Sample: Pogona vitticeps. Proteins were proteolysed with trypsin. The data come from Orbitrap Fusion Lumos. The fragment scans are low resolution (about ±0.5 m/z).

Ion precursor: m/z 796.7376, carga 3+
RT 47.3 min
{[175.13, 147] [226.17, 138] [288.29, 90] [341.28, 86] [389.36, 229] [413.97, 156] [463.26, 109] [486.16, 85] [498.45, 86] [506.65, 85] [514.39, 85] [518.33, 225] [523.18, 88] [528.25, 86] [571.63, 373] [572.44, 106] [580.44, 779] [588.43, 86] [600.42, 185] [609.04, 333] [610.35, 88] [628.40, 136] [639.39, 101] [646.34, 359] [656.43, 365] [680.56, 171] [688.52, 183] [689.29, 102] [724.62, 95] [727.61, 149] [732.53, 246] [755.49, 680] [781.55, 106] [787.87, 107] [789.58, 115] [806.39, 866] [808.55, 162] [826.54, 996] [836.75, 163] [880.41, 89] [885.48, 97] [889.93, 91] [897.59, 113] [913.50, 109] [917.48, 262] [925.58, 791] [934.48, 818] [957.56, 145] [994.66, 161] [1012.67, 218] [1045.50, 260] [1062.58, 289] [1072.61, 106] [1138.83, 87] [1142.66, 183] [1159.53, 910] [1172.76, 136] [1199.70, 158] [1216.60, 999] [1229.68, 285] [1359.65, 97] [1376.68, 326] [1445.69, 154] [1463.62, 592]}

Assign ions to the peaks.
175.13 = y1; 288.29 = y2; 389.36 = y3; 518.33 = y4; 646.34 = y5; 806.39 = y6; 934.48 = y7; 1062.58 = y8; 1159.53 = y9; 580.44 = y9^2+; 1216.60 = y10; 609.04 = y10^2+; 1376.68 = y11; 1463.62 = y12; 732.53 = y12^2+; 341.28 = b3; 656.43 = b6; 755.49 = b7; 826.54 = b8; 413.97 = b8^2+; 925.58 = b9; 463.26 = b9^2+; 1012.67 = b10; 1172.76 = b11; 1229.68 = b12; 917.48 = y7-NH3; 1045.50 = y8-NH3; 1359.65 = y11-NH3; 1445.69 = y12-H2O; 639.39 = b6-NH3; 994.66 = b10-H2O; 897.59 = a9; 628.40 = y5-H2O or a6; 808.55 = b8-H2O or y14-H2O^2+

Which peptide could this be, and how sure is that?
* KLVSEVVAVSC[+57.0215]GPQQC[+57.0215]QETIR - 99%

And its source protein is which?
Electron transfer flavoprotein subunit beta (ETFB, A0ABM5ET46), residues 58 to 78.

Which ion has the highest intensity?
That peak, m/z 1216.60, is y10: the last 10 residues (GPQQCQETIR), charge 1+.

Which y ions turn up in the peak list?
y1, y2, y3, y4, y5, y6, y7, y8, y9, y10, y11 and y12.